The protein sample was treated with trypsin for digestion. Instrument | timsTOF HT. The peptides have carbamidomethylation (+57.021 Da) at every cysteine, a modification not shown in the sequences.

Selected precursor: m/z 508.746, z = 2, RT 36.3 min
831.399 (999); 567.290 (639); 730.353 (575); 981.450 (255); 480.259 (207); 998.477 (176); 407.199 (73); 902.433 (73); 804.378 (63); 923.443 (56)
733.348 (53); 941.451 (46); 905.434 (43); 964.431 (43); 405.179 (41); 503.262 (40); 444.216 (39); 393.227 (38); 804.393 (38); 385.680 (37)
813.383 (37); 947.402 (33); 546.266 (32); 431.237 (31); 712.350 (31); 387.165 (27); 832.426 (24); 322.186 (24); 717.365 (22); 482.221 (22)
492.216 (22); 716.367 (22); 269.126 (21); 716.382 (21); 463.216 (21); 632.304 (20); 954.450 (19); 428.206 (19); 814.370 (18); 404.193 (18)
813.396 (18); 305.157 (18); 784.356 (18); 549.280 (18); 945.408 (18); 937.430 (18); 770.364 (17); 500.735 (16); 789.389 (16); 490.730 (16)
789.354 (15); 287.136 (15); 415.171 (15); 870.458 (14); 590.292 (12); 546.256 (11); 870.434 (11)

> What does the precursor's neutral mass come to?
The value is 1015.477 Da, the product of (m/z − 1.00728) and 2.

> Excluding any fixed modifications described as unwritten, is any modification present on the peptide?
Modifications to report: none.

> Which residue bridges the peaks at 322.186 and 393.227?
The two peaks differ by 71.041; this matches alanine (A), residue mass 71.037.

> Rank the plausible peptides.
1) GQTYSSAFR (0.99)

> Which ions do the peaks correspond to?
y_2 at 322.186; y_3 at 393.227; y_4 at 480.259; y_5 at 567.290; y_6 at 730.353; y_7 at 831.399; b_3 at 287.136; y_2-NH3 at 305.157; y_5-H2O at 549.280; y_6-H2O at 712.350; y_7-H2O at 813.383; y_7-NH3 at 814.370; y_7-H2O^2 at 407.199; y_8-H2O at 941.451; b_3-H2O at 269.126
Probably mixed in: IADGLDAANR (2+, m/z 508.26): y_4 at 431.237; y_5 at 546.266; y_7 at 716.367; y_9 at 902.433